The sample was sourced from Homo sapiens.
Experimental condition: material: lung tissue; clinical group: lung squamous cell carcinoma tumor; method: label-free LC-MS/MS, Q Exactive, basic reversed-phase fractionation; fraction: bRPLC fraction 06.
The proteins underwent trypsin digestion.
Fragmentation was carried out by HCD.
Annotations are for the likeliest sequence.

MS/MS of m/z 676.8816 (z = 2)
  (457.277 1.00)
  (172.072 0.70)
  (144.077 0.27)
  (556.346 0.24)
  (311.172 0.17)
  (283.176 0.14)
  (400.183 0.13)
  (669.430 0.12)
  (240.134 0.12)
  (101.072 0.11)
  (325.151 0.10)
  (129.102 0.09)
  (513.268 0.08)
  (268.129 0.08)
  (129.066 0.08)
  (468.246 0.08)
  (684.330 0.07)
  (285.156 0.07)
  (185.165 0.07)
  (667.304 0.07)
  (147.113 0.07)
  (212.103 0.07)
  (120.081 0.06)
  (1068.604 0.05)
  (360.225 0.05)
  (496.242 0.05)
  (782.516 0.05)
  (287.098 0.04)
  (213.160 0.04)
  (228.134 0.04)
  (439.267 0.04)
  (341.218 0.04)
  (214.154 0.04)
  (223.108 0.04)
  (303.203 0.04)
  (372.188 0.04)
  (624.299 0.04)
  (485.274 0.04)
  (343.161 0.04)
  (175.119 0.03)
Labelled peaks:
imm(Q) 101.072
y1-18 129.102
a1 144.077
y1 147.113
b1 172.072
int IV-28 185.165
int PGG 212.103
int IV 213.160
int NL 228.134
b2-17 268.129
b2 285.156
int GDN 287.098
y3 303.203
int VPGG 311.172
b3-17 325.151
int NLI 341.218
int DNL 343.161
y4 360.225
int IGDN 400.183
y5 457.277
y6 556.346
b6-17 667.304
y7 669.430
b6 684.330
y8 782.516
y11 1068.604
Best hit: (carb)-QIGDNLIVPGGVK (prob. 0.99)
Modifications: carbamylation on the N-terminus | Elemental formula: C59H101N17O19 | Backbone bonds with an ion: 9 of 12 | Protein: Dihydropyrimidinase-related protein 3 (DPYSL3, Q14195) | Position in protein: 44-56 | Organism: Homo sapiens | Measured neutral mass: 1351.749 Da | Order not fixed by the main ion series: G3-N5, G11-V12